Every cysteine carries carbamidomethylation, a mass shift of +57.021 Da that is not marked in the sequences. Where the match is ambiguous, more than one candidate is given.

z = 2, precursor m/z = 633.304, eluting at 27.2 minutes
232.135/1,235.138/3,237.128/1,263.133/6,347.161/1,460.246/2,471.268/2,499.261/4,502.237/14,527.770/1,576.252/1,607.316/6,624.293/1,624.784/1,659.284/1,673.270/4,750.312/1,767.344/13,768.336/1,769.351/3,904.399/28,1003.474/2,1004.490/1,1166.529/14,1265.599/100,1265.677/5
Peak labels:
* 232.135 = y2
* 347.161 = y3
* 460.246 = y4
* 607.316 = y5
* 767.344 = y6
* 904.399 = y7
* 1003.474 = y8
* 502.237 = y8 2+
* 1166.529 = y9
* 263.133 = b2
* 499.261 = b4
* 659.284 = b5
* 750.312 = y6-NH3
* 235.138 = a2
* 471.268 = a4
* 624.293 = precursor-H2O 2+
* 624.784 = precursor-NH3 2+
* 1265.599 = precursor
Interpretation: VYVHCFLDGR
Match confidence: confident
PTMs: only the fixed ones; Calculated mass: 1264.6023 Da; Backbone bonds with an ion: 8 of 9; Measured neutral mass: 1264.593 Da

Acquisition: Protein digestion was performed with trypsin.